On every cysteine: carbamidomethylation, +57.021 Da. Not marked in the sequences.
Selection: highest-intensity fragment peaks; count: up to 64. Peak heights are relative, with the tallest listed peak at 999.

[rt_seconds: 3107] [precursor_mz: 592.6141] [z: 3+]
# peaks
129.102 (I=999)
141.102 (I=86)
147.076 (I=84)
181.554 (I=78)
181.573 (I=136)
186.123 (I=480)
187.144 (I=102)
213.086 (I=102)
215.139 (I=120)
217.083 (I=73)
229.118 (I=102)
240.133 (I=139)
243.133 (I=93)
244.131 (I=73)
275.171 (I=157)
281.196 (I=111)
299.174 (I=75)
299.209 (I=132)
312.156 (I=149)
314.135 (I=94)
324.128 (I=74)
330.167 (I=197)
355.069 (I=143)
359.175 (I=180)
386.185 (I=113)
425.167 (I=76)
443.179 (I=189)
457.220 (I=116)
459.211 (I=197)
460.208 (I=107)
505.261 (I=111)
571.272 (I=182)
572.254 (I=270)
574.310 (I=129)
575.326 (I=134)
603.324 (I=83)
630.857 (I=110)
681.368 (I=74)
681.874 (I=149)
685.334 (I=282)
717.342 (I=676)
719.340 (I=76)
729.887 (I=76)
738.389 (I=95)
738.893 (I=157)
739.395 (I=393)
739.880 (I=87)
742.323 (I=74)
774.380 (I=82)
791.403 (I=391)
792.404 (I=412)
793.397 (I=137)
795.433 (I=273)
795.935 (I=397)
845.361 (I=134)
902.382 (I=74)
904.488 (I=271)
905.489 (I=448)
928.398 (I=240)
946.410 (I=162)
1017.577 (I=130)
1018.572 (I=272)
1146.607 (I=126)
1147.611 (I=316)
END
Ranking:
  TFHADICTLPDTEKQ, 0.99
Elemental formula: C76H118N20O27S
Calculated mass: 1774.8196 Da
Mass error: +0.5 ppm
Intensity explained: 27%
Bonds covered: 10 of 14
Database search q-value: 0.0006
Assignments:
717.342 → y6
685.334 → b6
572.254 → b5
928.398 → b8-H2O
443.179 → int PDTE
571.272 → int PDTEK
359.175 → y6(2+)
946.410 → b8
275.171 → y2
845.361 → b7
457.220 → b4
386.185 → b3
505.261 → y4
314.135 → int PDT
147.076 → y1
742.323 → b13-H2O(2+)
324.128 → int HAD
244.131 → y4-H2O(2+)

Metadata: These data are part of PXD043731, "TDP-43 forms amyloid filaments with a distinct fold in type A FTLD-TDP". The sample was sourced from Homo sapiens. Cleavage enzyme: chymotrypsin. MS2 spectra: HCD, acquired on Orbitrap Eclipse.